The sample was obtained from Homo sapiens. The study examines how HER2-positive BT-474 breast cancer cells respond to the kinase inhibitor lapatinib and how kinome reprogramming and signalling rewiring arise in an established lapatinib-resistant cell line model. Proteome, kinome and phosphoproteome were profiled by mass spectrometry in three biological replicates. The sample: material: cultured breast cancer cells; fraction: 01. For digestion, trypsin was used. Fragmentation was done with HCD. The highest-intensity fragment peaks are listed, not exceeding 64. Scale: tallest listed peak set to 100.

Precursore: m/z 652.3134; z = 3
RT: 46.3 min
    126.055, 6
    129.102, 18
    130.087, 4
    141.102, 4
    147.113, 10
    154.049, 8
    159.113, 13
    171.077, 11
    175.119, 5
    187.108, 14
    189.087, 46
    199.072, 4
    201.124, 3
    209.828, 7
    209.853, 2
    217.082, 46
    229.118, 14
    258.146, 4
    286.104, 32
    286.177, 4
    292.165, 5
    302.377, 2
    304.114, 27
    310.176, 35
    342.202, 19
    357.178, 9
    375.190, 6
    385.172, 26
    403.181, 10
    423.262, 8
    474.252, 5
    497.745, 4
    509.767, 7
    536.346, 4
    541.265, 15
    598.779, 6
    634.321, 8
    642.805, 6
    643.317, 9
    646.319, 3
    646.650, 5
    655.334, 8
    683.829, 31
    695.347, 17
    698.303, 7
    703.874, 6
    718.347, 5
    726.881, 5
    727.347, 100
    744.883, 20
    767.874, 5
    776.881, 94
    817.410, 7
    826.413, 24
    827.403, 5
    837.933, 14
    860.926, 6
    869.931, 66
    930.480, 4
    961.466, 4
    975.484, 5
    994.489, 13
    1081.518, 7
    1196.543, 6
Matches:
* SESVVSGLDSPAKTSSM(+15.99)EK [99%]
PTMs: oxidation on M17
Precursor mass error: -0.9 ppm
Explained intensity: 76%
Source protein: Citron Rho-interacting kinase (CIT, O14578)
Protein positions: 431-449
Taxon: Homo sapiens
Residues the ladder does not order: S1-E2, G7-L8, P11-K13, T14-E18
Explained peaks: y1-H2O = 129.10 | y1-NH3 = 130.09 | y1 = 147.11 | internal SV-CO = 159.11 | internal SV = 187.11 | a2 = 189.09 | b2-H2O = 199.07 | internal LD-CO = 201.12 | b2 = 217.08 | internal LD = 229.12 | y2-H2O = 258.15 | b3-H2O = 286.10 | internal SVV = 286.18 | b3 = 304.11 | a4 = 375.19 | b4-H2O = 385.17 | b4 = 403.18 | y9++ = 497.75 | y10++ = 541.27 | y11++ = 598.78 | precursor-H2O+++ = 646.32 | precursor-H2O+++ M+1 = 646.65 | y13++ = 683.83 | y14-CH4SO++ = 695.35 | y6 = 698.30 | y14-H2O++ = 718.35 | y14++ = 727.35 | y15-CH4SO++ = 744.88 | y15-H2O++ = 767.87 | y15++ = 776.88 | y16-H2O++ = 817.41 | y17-CH4SO++ = 837.93 | y17-H2O++ = 860.93 | y17++ = 869.93 | y9 = 994.49 | y10 = 1081.52 | y11 = 1196.54